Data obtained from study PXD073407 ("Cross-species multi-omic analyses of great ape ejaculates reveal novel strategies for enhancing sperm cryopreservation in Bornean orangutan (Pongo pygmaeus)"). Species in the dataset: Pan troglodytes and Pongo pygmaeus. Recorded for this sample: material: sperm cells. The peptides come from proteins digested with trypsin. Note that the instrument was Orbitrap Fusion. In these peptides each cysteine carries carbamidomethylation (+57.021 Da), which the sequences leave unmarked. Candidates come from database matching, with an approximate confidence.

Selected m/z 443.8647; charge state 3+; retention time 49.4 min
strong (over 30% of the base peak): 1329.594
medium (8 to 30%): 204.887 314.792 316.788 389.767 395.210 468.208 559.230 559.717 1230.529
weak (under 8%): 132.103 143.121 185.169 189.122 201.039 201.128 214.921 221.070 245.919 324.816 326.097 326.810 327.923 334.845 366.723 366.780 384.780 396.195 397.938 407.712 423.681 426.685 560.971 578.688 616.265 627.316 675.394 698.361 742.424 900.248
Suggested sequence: none found
Observed mass: 1328.572 Da